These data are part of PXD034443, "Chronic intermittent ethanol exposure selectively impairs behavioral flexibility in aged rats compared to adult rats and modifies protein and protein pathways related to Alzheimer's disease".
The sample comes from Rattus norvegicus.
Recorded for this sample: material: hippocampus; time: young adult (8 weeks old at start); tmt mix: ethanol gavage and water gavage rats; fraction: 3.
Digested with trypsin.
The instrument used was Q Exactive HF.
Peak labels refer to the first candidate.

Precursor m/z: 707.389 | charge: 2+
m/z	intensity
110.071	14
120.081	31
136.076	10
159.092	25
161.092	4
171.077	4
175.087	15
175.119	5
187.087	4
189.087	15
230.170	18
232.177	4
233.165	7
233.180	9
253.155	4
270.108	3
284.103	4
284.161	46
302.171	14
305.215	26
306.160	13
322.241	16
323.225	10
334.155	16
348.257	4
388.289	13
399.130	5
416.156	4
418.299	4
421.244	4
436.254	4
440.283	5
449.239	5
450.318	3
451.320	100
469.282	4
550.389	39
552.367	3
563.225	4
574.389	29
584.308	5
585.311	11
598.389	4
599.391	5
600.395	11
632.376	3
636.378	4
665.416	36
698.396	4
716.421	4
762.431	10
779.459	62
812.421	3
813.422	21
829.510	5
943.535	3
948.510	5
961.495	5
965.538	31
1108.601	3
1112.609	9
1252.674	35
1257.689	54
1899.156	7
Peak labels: y1 +K(tmtpro) at 451.320, y2 +V at 550.389, y3 +D at 665.416, y4 +N at 779.459, y5 +W at 965.538, y6 +F at 1112.609, b2 +TS at 189.087, b3 +I at 302.171, b4 +F at 449.239, y4-NH3 at 762.431, y5-NH3 at 948.510, b2-H2O at 171.077, b3-H2O at 284.161, a2 at 161.092, a4 at 421.244, int(FW-CO) at 306.160, int(FW) at 334.155, int(WND) at 416.156, int(FWND) at 563.225, F immonium at 120.081, W immonium at 159.092, cleaved tag at 305.215
Proposed peptide: TSIFWNDVK(tmtpro) [near certain]
Mods: a TMTpro tag on K9; Chemical formula: C60[13C]7H101N13[15N]2O18; Calculated mass: 1412.7625 Da; Share of listed intensity explained: 57%; Bond coverage: 7 of 8; Protein match: Eukaryotic translation initiation factor 3 subunit B (Eif3b, Q4G061); Protein positions: 299-307; Protein's organism: Rattus norvegicus; Stretches of unproven order: T1-S2